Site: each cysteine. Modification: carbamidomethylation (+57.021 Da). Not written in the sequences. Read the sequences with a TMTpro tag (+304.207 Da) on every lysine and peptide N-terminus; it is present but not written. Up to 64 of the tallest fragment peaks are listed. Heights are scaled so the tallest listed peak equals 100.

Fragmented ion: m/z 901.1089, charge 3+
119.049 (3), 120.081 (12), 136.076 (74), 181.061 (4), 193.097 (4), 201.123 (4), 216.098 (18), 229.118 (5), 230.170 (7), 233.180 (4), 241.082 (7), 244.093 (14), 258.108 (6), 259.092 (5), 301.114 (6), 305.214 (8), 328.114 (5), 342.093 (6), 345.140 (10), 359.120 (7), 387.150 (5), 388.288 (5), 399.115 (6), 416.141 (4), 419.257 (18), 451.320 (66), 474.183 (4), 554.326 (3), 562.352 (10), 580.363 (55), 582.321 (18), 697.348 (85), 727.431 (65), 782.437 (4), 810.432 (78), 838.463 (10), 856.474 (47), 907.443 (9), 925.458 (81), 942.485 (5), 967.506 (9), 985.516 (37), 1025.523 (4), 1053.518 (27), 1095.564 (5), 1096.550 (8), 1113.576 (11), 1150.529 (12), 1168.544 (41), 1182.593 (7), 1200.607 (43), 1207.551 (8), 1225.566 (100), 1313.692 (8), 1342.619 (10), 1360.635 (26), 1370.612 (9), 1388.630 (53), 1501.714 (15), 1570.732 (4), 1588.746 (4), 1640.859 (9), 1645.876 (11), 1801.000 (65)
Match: NYDLDQDGYISQEEFEK (prob. 99%)
Theoretical neutral mass: 2700.3052 Da
Precursor mass error: -0.1 ppm
Share of listed intensity explained: 89%
Bond coverage: 16 of 16
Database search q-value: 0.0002
Source protein: RAS guanyl-releasing protein 1 (Rasgrp1, Q9R1K8)
Organism: Rattus norvegicus
Residues whose order the peaks leave open: none
Fragment assignments:
119.049 3 ?
120.081 12 imm(F)
136.076 74 imm(Y)
181.061 4 ?
193.097 4 ?
201.123 4 IS internal
216.098 18 SQ internal
229.118 5 DL internal
230.170 7 ?
233.180 4 ?
241.082 7 EE-H2O internal
244.093 14 DQ internal
258.108 6 QE internal
259.092 5 EE internal
301.114 6 QDG internal
305.214 8 tag ion
328.114 5 ?
342.093 6 ?
345.140 10 SQE internal
359.120 7 DQD internal
387.150 5 QEE internal
388.288 5 ?
399.115 6 ?
416.141 4 DQDG internal
419.257 18 b(1)
451.320 66 y(1)
474.183 4 SQEE internal
554.326 3 a(2)
562.352 10 y(2)-H2O
580.363 55 y(2)
582.321 18 b(2)
697.348 85 b(3)
727.431 65 y(3)
782.437 4 a(4)
810.432 78 b(4)
838.463 10 y(4)-H2O
856.474 47 y(4)
907.443 9 b(5)-H2O
925.458 81 b(5)
942.485 5 ?
967.506 9 y(5)-H2O
985.516 37 y(5)
1025.523 4 a(6)
1053.518 27 b(6)
1095.564 5 y(6)-H2O
1096.550 8 y(6)-NH3
1113.576 11 y(6)
1150.529 12 b(7)-H2O
1168.544 41 b(7)
1182.593 7 y(7)-H2O
1200.607 43 y(7)
1207.551 8 b(8)-H2O
1225.566 100 b(8)
1313.692 8 y(8)
1342.619 10 ?
1360.635 26 a(9)
1370.612 9 b(9)-H2O
1388.630 53 b(9)
1501.714 15 b(10)
1570.732 4 b(11)-H2O
1588.746 4 b(11)
1640.859 9 ?
1645.876 11 ?
1801.000 65 ?

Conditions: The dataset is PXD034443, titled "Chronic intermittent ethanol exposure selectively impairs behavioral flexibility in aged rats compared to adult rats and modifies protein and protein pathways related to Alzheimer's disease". Organism of origin: Rattus norvegicus. Sample conditions: material: hippocampus; time: young adult (8 weeks old at start); tmt mix: ethanol gavage and water gavage rats; fraction: 10. Cleaved with trypsin. The mass spectrometer was Q Exactive HF.